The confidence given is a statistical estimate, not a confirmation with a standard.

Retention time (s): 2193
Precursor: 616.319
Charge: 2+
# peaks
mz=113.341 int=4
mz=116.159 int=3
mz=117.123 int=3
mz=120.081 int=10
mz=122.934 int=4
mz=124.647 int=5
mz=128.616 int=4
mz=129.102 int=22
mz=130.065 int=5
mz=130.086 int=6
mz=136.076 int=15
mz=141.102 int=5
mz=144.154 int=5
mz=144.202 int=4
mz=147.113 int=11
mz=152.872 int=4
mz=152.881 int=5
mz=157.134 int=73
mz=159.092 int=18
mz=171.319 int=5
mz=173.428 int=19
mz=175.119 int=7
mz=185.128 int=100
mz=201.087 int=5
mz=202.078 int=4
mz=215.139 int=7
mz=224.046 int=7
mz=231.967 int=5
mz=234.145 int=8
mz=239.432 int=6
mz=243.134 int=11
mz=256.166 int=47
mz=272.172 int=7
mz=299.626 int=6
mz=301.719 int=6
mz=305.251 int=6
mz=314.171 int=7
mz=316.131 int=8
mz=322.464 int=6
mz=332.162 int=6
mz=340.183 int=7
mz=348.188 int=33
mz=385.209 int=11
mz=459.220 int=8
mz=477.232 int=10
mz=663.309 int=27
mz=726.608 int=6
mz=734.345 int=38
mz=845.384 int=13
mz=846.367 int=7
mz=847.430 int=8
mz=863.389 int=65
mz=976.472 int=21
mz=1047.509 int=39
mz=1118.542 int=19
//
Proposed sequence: IAAIEAWENSK
Est. probability: 0.99
Modifications: none
Share of listed intensity explained: 77%
Bond coverage: 10 of 10
Species: Beta vulgaris
Ions assigned: 129.10 is y1-H2O; 130.09 is y1-NH3; 147.11 is y1; 157.13 is a2; 159.09 is imm(W); 185.13 is b2; 201.09 is internal-EA; 215.14 is internal-IE-CO; 234.15 is y2; 243.13 is internal-IE; 256.17 is b3; 314.17 is internal-AIE; 316.13 is internal-WE; 332.16 is y5^2+; 348.19 is y3; 385.21 is internal-AAIE; 459.22 is y4-H2O; 477.23 is y4; 663.31 is y5; 734.35 is y6; 845.38 is y7-H2O; 846.37 is y7-NH3; 863.39 is y7; 976.47 is y8; 1047.51 is y9; 1118.54 is y10

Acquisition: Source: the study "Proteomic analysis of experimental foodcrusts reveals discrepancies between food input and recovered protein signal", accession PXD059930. Digestion enzyme: trypsin. The spectra come from Orbitrap Fusion, and fragmentation was by HCD.